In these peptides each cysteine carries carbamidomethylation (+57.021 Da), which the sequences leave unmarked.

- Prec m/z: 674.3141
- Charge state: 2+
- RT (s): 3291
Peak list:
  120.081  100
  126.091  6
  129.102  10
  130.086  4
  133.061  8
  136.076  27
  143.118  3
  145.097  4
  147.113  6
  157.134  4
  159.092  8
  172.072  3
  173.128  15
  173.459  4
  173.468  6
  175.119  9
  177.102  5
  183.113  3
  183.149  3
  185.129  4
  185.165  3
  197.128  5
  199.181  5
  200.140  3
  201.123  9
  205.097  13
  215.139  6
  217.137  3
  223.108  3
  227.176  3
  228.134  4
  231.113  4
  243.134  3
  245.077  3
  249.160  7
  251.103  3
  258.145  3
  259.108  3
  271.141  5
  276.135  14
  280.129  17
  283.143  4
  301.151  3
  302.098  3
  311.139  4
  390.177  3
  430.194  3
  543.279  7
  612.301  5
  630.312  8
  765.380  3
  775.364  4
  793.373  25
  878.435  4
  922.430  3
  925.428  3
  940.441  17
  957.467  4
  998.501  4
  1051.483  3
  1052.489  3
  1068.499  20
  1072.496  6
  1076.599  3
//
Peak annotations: 133.061 y2; 280.129 y3; 301.151 b3; 430.194 b4; 543.279 b5; 630.312 b6; 793.373 b7; 940.441 b8; 1068.499 b9; 390.177 y4-H2O; 283.143 b3-H2O; 612.301 b6-H2O; 775.364 b7-H2O; 922.430 b8-H2O; 1051.483 b9-NH3; 765.380 a7; 173.128 internal-IS-CO; 177.102 internal-FG-CO; 183.113 internal-IS-H2O; 201.123 internal-IS; 205.097 internal-FG; 215.139 internal-EI-CO; 223.108 internal-SY-CO; 243.134 internal-EI; 245.077 internal-DE; 251.103 internal-SY; 276.135 internal-FQ; 302.098 internal-GDE; 311.139 internal-YF; 120.081 imm F; 136.076 imm Y; 1052.489 b9-NH3 isotope
Suggested sequence: KGDEISYFQFGG - 99%
Monoisotopic mass: 1346.6143 Da
Mass error: -0.5 ppm
Intensity explained: 70%
Backbone bonds with an ion: 8 of 11
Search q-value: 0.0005
Measured neutral mass: 1346.614 Da
Order not shown by the fragments: K1-D3

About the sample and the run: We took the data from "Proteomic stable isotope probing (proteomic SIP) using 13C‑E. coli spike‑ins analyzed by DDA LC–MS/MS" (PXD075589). Experimental condition: organism: mouse gut microbiome with Escherichia coli spike-in; material: feces peptides spiked with E. coli peptides; treatment: 13C-labeled E. coli peptide spike-in; dose: 2 atom% 13C. Cleavage enzyme: trypsin. Instrument = Orbitrap Fusion; fragmentation = HCD.